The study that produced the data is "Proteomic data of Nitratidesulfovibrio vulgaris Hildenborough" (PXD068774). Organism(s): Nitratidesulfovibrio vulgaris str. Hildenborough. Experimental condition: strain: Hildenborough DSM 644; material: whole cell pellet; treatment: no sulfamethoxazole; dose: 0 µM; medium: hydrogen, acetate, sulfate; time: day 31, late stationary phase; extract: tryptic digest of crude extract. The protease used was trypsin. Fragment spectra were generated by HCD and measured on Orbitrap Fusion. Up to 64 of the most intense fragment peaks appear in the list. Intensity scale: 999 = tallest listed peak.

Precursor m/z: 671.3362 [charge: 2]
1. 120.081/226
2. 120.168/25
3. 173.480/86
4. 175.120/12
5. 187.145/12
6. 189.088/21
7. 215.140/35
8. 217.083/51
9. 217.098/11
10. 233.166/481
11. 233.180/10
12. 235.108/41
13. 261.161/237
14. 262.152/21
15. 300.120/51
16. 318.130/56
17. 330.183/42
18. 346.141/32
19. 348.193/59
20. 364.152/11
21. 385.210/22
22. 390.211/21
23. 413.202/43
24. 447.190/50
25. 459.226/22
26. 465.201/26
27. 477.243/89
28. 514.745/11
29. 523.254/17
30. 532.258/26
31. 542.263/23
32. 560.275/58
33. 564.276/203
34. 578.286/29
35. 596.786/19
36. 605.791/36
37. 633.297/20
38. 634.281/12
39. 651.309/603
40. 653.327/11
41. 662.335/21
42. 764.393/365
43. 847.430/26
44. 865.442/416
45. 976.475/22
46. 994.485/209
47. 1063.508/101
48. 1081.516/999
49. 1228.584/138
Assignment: IFSETLSSSQSR
Confidence in the match: firm
Next best: n/a
Mods: none | Mass error: +0.5 ppm | Matched intensity: 92% | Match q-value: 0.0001 | Protein match: Lipoprotein, putative (DVU_0761, Q72E18) | Organism: Nitratidesulfovibrio vulgaris | Observed mass: 1340.658 Da | Residues the ladder does not order: E4-T5
Peaks accounted for: 1081.52 y10; 651.31 y6; 233.17 a2; 865.44 b8; 764.39 y7; 261.16 b2; 120.08 imm. F; 994.49 y9; 564.28 y5; 1228.58 y11; 1063.51 b10-NH3; 348.19 b3; 560.28 b5-H2O; 318.13 internal SET; 217.08 internal SE; 300.12 internal SET-H2O; 330.18 b3-H2O; 235.11 internal FS; 605.79 y11-H2O^2+; 215.14 internal TL; 346.14 internal FSE-H2O; 578.29 b5; 847.43 b8-H2O; 465.20 internal FSET; 532.26 y10-H2O^2+; 459.23 b4-H2O; 976.48 y9-H2O; 662.34 precursor-H2O^2+; 390.21 y3; 189.09 internal SE-CO; 262.15 y2; 633.30 y6-H2O; 175.12 y1; 187.15 internal TL-CO; 634.28 y6-NH3; 364.15 internal FSE; 217.10 internal FS-H2O